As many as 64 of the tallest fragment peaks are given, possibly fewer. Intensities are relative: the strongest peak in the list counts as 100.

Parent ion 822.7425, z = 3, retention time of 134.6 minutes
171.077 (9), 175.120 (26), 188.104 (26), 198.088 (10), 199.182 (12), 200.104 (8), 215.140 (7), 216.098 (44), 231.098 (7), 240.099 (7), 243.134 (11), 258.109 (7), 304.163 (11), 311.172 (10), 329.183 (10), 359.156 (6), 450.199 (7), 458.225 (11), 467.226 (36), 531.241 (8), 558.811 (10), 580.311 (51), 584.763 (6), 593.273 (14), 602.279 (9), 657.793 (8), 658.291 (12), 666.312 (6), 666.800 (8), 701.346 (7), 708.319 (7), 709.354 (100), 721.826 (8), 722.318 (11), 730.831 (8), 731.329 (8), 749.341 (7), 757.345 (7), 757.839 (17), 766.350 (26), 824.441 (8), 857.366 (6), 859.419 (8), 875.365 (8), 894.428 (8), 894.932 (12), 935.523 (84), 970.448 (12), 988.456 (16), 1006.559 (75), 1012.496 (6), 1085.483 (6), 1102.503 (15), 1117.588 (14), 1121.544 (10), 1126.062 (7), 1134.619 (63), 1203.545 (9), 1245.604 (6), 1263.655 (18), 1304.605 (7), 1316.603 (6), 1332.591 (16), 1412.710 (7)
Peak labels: 175.12 is y1 +R | 304.16 is y2 +E | 467.23 is y3 +Y | 580.31 is y4 +I | 709.35 is y5 +E | 935.52 is y7 +LL | 1006.56 is y8 +A | 1134.62 is y9 +Q | 1263.66 is y10 +E | 1126.06 is y19++ | 216.10 is b2 +NT | 329.18 is b3 +L | 458.23 is b4 +E | 701.35 is b6 +KD | 859.42 is b8 +GT | 988.46 is b9 +E | 1102.50 is b10 +N | 1203.55 is b11 +T | 602.28 is b11++ | 1332.59 is b12 +E | 666.80 is b12++ | 730.83 is b13++ +Q | 766.35 is b14++ +A | 450.20 is y3-NH3 | 1117.59 is y9-NH3 | 558.81 is y9-H2O++ | 198.09 is b2-H2O | 311.17 is b3-H2O | 970.45 is b9-H2O | 1085.48 is b10-NH3 | 593.27 is b11-H2O++ | 657.79 is b12-H2O++ | 658.29 is b12-NH3++ | 721.83 is b13-H2O++ | 722.32 is b13-NH3++ | 757.35 is b14-H2O++ | 757.84 is b14-NH3++ | 188.10 is a2 | 1304.61 is a12 | 200.10 is int(QA) | 215.14 is int(TL) | 231.10 is int(TE) | 240.10 is int(EQ-H2O) | 243.13 is int(LE) | 258.11 is int(EQ) | 359.16 is int(TEQ) | 731.33 is b13++ M+1
Rank 1: NTLEKDGTENTEQALLEIYER (prob. 0.99)
Precursor mass error: +5.5 ppm
Matched intensity: 87%
Backbone bonds with an ion: 16 of 20
Protein: DNA-directed RNA polymerase subunit beta (rpoB, Q932F8)
Protein positions: 219-239
Measured neutral mass: 2465.206 Da

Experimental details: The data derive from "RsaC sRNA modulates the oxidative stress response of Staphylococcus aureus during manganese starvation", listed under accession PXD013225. The analysed material came from Staphylococcus aureus. Sample conditions: material: cytoplasmic proteins; method: label-free nanoLC-MS/MS. Proteins were subjected to digestion with trypsin.